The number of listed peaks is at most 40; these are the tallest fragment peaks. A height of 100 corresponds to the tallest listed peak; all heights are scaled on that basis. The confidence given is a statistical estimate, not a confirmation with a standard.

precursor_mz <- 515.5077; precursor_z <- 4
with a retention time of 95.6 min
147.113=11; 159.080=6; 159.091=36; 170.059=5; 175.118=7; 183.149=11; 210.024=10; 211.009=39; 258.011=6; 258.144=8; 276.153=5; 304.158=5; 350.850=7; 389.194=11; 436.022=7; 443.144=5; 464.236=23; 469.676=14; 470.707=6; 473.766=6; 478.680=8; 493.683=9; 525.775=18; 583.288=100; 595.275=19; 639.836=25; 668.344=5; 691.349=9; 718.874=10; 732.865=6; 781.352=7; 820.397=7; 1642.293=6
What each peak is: 147.113 -> y1; 276.153 -> y2; 464.236 -> y4; 595.275 -> y5; 781.352 -> y6; 525.775 -> b9++; 350.850 -> b9+++; 583.288 -> b10++; 389.194 -> b10+++; 639.836 -> b11++; 732.865 -> b12++; 258.144 -> y2-H2O; 159.091 -> imm(W)
Rank 1: ASEARREIHDLWMSTEK
Probability correct: 90%
Elemental formula: C87H139N27O29S
Explained intensity: 60%
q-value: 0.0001
Order taken from the database: A1-H9, S14-T15

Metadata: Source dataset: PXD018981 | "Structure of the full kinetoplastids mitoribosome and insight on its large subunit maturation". The study covers Leishmania tarentolae and Trypanosoma cruzi cruzi. The protease here was trypsin. The instrument was Q Exactive.